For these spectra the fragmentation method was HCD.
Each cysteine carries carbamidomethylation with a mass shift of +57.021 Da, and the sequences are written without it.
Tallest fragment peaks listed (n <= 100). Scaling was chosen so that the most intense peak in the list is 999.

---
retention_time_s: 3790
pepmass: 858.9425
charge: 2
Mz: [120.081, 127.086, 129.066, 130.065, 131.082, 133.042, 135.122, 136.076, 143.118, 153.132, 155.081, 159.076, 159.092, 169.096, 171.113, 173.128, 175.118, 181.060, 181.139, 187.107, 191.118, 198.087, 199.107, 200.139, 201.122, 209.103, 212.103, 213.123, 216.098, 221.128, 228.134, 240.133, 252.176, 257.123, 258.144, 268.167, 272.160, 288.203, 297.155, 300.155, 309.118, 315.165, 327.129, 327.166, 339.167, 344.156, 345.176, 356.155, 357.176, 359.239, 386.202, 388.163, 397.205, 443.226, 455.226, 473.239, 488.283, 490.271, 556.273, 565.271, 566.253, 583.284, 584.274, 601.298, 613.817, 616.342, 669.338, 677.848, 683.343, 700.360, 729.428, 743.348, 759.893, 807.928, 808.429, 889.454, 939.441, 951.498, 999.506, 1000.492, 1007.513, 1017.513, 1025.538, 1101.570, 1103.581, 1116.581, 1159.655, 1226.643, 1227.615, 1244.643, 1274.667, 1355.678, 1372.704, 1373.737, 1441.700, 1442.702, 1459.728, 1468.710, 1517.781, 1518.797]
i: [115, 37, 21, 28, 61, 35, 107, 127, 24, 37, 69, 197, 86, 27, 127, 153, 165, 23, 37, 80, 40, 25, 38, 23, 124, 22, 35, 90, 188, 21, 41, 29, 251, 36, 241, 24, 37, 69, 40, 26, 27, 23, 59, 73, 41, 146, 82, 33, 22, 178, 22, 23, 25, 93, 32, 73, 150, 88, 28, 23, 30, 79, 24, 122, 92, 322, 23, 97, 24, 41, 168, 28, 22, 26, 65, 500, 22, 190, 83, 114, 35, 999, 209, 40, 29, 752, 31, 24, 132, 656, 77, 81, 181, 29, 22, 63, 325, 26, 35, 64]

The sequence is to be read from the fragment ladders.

Neutral mass 1715.870 Da (precursor m/z 858.9425, 2+).

Start at 19.018 (water plus a proton) and follow the y series from the C-terminus:
y1 175.118: +156.100 = R
y2 288.203: +113.085 = L/I
y3 359.239: +71.036 = A
y4 488.283: +129.044 = E
y5 616.342: +128.059 = Q
y6 729.428: +113.086 = L/I
y7 889.454: +160.026 = C(+57.02)
y8 1017.513: +128.059 = Q
y9 1116.581: +99.068 = V
y10 1244.643: +128.062 = Q
y11 1372.704: +128.061 = Q
y12 1459.728: +87.024 = S
Gap from the last y ion to MH+: 257.15 = a gap, perhaps E + K, or R + T

b series from the N-terminal end, starting value H+ (1.007):
b2 159.076: +158.069 = a gap, perhaps A + S, or G + T
b3 258.144: +99.068 = V
b4 345.176: +87.032 = S
b5 473.239: +128.063 = Q
b6 601.298: +128.059 = Q
b7 700.360: +99.062 = V

Combined: [158.069]VSQQVQCLQEALR. These steps give only the mass of each gap. L stands for leucine or isoleucine, which have the same mass.

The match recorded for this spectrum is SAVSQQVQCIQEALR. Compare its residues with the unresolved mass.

158.069: SA, 158.069 by calculation
Peptide mass: 1715.862 Da (calculated).

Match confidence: 0.99
Peak assignments:
y_8 1017.513
y_9 1116.581
y_10 1244.643
y_7 889.454
y_12 1459.728
y_5 616.342
b_3 258.144
b_2 159.076
int. SQ 216.098
y_11 1372.704
y_3 359.239
y_6 729.428
y_1 175.118
y_4 488.283
int. SQQ 344.156
y_10-NH3 1227.615
int. AV 171.113
b_6 601.298
y_8-NH3 1000.492
y_11-H2O++ 677.848
int. VSQQ 443.226
y_10-H2O++ 613.817
y_8-H2O 999.506
b_4 345.176
y_11-NH3 1355.678
int. VS 187.107
b_6-H2O 583.284
b_4-H2O 327.166
b_5 473.239
y_2 288.203
y_12-NH3 1442.702
a_2 131.082
int. QV 228.134
b_7 700.360
int. VSQ-H2O 297.155
int. QQ 257.123
C(cam) immonium 133.042
b_5-H2O 455.226
b_3-H2O 240.133
int. VS-H2O 169.096
int. SQ-H2O 198.087
b_6-NH3 584.274
y_10-H2O 1226.643
int. AV-CO 143.118
b_7-NH3 683.343
int. VQC 388.163
int. QV-CO 200.139
int. VSQ 315.165
int. AVSQ 386.202